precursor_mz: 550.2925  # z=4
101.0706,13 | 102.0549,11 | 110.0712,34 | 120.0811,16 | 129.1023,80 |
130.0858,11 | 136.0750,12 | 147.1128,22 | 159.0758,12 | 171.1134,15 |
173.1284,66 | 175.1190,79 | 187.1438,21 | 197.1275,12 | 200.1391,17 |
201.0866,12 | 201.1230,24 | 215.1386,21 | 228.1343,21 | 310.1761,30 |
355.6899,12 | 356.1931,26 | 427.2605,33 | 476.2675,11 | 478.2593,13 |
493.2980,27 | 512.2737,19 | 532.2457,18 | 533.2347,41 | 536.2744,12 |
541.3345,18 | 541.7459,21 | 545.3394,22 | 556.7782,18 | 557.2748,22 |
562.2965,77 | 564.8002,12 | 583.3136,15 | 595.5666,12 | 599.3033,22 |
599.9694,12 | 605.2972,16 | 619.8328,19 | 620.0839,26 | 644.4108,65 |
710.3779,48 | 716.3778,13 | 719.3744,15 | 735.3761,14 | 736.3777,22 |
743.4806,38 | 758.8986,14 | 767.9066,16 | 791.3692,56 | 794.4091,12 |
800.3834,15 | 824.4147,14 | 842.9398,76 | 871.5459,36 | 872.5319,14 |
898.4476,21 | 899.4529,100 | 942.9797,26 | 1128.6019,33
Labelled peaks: 129.1023 = y1-18, 562.2965 = y15^3, 842.9398 = y15^2, 1128.6019 = y10, 942.9797 = y17^2, 147.1128 = y1, 557.2748 = internal PAEMK, 187.1438 = a2, 898.4476 = y16-18^2, 215.1386 = b2, 619.8328 = b12^2, 120.0811 = imm. F, 758.8986 = y13^2, 735.3761 = y6, 478.2593 = y4, 101.0706 = imm. Q, 564.8002 = y10^2, 197.1275 = b2-18, 794.4091 = y14^2, 130.0858 = y1-17, 102.0549 = imm. E
Candidate: ITVAEPAEMKPAPKEQPFSK
How sure: 0.99
Modifications: none
Molecular formula: C99H160N24O30S
Error: -2.0 ppm
Matched intensity: 32%
Bonds covered: 10 of 19
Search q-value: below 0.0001
Source protein: Cell divisionFtsK/SpoIIIE (Amuc_2076, B2UPB4)
Location: 273-292
Species: Akkermansia muciniphila
Precursor neutral mass: 2197.141 Da
Residues whose order the peaks leave open: I1-T2, A4-E5, E8-K10, P11-A12, P13-K14, E15-Q16, P17-S19

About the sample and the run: Sampled organism(s): Akkermansia muciniphila ATCC BAA-835. The sample: strain: MucT (ATCC BAA-835); material: cells; medium: basal medium; treatment: vehicle control; time: 12 h. enzyme=trypsin. Instrument and fragmentation method: Orbitrap Exploris 480, HCD.